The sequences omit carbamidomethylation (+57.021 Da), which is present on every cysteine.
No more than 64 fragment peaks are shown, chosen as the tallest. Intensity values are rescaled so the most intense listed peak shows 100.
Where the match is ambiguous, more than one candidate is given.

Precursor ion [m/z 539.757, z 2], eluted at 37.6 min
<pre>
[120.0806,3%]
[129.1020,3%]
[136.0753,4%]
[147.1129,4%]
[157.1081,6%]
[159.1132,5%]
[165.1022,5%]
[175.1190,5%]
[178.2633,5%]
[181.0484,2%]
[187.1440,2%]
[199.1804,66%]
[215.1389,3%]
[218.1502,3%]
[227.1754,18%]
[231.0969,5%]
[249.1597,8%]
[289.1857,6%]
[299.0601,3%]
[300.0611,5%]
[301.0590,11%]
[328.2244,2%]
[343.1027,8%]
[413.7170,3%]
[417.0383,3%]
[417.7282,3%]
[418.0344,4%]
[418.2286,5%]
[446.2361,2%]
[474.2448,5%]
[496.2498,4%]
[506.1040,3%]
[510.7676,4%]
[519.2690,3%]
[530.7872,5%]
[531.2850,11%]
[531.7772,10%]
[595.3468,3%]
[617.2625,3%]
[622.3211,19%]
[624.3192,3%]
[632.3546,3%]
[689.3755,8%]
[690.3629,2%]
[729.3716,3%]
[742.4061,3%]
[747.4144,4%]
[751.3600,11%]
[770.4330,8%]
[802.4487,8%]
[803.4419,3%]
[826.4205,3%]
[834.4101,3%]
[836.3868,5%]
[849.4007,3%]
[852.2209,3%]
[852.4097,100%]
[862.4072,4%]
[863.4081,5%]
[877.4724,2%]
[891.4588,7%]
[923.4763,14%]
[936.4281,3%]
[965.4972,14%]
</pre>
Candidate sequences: {"AASCGLSAWR": 0.90}
Modifications: only the fixed ones
Molecular formula: C45H71N15O14S
Monoisotopic mass: 1077.5026 Da
Backbone bonds with an ion: 6 of 9
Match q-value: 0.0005
Protein: Neuroblastoma amplified sequence (Nbas, E9Q411)
Fragment assignments:
ion	m/z
y6	689.3755
y1-H2O	157.1081
y1	175.1190
y7	849.4007
y4	519.2690
y8	936.4281
y5	632.3546
Apparently also in the isolation window: IITEGFEAAK (2+, m/z 539.79): y1 147.1129, y2 218.1502, b2 227.1754, y3 289.1857, b3 328.2244, y4 418.2286, y6 622.3211, y7 751.3600, y8 852.4097, y9 965.4972

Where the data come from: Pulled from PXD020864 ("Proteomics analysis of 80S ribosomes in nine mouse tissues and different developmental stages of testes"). The sample was taken from Mus musculus. 80S monosomes isolated; proteins extracted in urea buffer, trypsin digested, desalted on tC18 Sep-Pak; nanoLC (Easy-nLC 1200, PepMap C18 trap and 25 cm analytical column) coupled to Orbitrap Fusion Lumos. Experimental condition: material: testis; time: adult; extract: 80S ribosome (monosome) proteins. Cleaved with trypsin. Peptides were fragmented with HCD and the spectra were recorded on Orbitrap Fusion Lumos.